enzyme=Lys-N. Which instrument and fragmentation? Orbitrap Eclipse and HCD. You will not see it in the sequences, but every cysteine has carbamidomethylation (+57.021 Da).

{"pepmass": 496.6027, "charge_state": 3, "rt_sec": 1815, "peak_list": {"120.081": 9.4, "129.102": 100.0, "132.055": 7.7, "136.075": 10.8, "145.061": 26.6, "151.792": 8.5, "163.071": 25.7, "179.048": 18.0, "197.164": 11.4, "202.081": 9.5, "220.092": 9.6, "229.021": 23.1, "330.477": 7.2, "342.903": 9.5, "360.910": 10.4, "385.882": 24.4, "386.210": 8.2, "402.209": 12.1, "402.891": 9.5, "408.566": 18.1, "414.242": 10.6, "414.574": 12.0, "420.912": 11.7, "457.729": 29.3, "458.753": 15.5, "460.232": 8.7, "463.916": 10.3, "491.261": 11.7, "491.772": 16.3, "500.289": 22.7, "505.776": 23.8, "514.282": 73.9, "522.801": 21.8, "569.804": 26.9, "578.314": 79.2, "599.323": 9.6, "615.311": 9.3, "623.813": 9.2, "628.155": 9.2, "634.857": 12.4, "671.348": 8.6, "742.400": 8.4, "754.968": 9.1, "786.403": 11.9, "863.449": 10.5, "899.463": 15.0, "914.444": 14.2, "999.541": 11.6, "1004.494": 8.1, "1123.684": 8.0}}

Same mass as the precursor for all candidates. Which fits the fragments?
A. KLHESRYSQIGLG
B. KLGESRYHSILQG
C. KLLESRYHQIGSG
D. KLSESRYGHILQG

Answer: C

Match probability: 0.99
Peak labels: {"136.075": "immonium Y", "145.061": "y2-H2O", "163.071": "y2", "202.081": "y3-H2O", "220.092": "y3", "505.776": "b8-NH3++", "514.282": "b8++", "569.804": "b9-NH3++", "578.314": "b9++", "623.813": "y11++", "634.857": "b10++", "671.348": "y12-H2O++", "1004.494": "y9"}